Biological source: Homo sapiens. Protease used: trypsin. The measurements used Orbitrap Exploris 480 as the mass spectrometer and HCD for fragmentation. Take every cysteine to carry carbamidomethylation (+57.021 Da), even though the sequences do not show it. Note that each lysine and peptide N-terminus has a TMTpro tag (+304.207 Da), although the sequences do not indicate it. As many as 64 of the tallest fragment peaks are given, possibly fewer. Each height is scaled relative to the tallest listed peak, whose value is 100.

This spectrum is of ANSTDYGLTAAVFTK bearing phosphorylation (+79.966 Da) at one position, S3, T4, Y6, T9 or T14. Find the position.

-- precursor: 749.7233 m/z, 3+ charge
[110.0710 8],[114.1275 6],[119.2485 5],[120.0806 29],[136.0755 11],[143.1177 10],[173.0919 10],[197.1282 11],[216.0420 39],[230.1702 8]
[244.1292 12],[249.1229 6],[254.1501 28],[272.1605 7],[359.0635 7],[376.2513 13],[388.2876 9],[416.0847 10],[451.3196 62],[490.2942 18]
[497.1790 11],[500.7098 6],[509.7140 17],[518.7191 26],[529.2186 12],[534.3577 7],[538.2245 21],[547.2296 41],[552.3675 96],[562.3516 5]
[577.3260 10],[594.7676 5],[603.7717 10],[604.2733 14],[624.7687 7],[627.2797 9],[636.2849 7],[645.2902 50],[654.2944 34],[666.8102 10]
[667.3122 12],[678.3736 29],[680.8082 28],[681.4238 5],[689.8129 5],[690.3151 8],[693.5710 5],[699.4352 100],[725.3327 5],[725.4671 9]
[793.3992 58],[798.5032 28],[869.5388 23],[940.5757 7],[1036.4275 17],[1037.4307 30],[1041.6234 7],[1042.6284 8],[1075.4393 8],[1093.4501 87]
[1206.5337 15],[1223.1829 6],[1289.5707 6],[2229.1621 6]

The modification lies on Y6, hence ANSTDY[+79.9663]GLTAAVFTK. What is seen for b4 at 678.3736 and b5 at 793.3992 fits Y6 and does not fit T4. It is Y6, and not S3, that fits b3 at 577.3260, b4 at 678.3736 and b5 at 793.3992. Putting the modification on Y6 matches b6 at 1036.4275, b7 at 1093.4501 and b8 at 1206.5337; putting it on T9 does not.

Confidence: 0.99
Annotation: F immonium (120.0806), Y immonium (136.0755), internal TA (173.0919), Y(ph) immonium (216.0420), internal TAA (244.1292), internal FT (249.1229), internal GLT-H2O (254.1501), internal GLT (272.1605), internal DY[+79.9663] (359.0635), b1 (376.2513), internal DY[+79.9663]G (416.0847), y1 (451.3196), b2 (490.2942), y2-H2O (534.3577), y2 (552.3675), b3 (577.3260), b4 (678.3736), y3-H2O (681.4238), y3 (699.4352), b5 (793.3992), y4 (798.5032), y5 (869.5388), y6 (940.5757), b6 (1036.4275), y7 (1041.6234), y7 13C (1042.6284), b7-H2O (1075.4393), b7 (1093.4501), b8 (1206.5337), b9-H2O (1289.5707)